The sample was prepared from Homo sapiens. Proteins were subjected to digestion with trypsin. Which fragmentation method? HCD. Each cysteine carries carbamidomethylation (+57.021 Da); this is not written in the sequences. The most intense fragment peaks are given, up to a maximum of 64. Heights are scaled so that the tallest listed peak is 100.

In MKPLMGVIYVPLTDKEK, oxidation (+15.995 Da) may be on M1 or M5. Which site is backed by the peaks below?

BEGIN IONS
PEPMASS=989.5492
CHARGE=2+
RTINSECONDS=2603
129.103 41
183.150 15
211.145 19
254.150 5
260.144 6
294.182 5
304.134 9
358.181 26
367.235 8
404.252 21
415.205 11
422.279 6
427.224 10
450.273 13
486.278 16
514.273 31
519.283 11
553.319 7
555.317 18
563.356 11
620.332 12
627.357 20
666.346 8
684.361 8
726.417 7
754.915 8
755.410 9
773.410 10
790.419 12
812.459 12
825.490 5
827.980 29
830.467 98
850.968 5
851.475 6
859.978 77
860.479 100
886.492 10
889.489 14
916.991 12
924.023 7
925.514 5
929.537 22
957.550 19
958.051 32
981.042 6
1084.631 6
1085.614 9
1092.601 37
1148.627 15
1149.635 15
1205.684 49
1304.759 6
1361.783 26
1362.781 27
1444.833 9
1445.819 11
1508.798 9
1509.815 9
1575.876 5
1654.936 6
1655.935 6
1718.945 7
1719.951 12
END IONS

For y(13)++ at 754.915, y(15)++ at 859.978 and y(13) at 1508.798, M5 gives a match and placement on M1 gives none. The modification resides on M5; written in full, MKPLM[Oxidation]GVIYVPLTDKEK.

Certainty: 0.99
Explained peaks:
m/z 404.252: y(3) +KEK
m/z 519.283: y(4) +D
m/z 620.332: y(5) +T
m/z 830.467: y(7) +PL
m/z 929.537: y(8) +V
m/z 1092.601: y(9) +Y
m/z 1205.684: y(10) +I
m/z 1304.759: y(11) +V
m/z 1361.783: y(12) +G
m/z 1508.798: y(13) +M[Oxidation]
m/z 754.915: y(13)++
m/z 1718.945: y(15) +PL
m/z 859.978: y(15)++
m/z 924.023: y(16)++ +K
m/z 260.144: b(2) +MK
m/z 773.410: b(7)
m/z 886.492: b(8) +I
m/z 1148.627: b(10) +YV
m/z 129.103: y(1)-H2O
m/z 812.459: y(7)-H2O
m/z 827.980: y(15)-CH4SO++
m/z 850.968: y(15)-H2O++
m/z 851.475: y(15)-NH3++
m/z 553.319: b(5)-CH4SO
m/z 755.410: b(7)-H2O
m/z 1084.631: b(10)-CH4SO
m/z 957.550: precursor-CH4SO++
m/z 981.042: precursor-NH3++
m/z 183.150: internal-PL-CO
m/z 211.145: internal-PL
m/z 304.134: internal-M[Oxidation]GV
m/z 358.181: internal-PLM[Oxidation]
m/z 415.205: internal-PLM[Oxidation]G
m/z 427.224: internal-PLTD
m/z 486.278: internal-KPLM[Oxidation]
m/z 514.273: internal-PLM[Oxidation]GV
m/z 555.317: internal-PLTDK
m/z 627.357: internal-PLM[Oxidation]GVI
m/z 684.361: internal-PLTDKE
m/z 860.479: y(15)++ 13C
m/z 958.051: precursor-CH4SO++ 13C
m/z 1149.635: b(10) 13C
m/z 1362.781: y(12) 13C
m/z 1719.951: y(15) 13C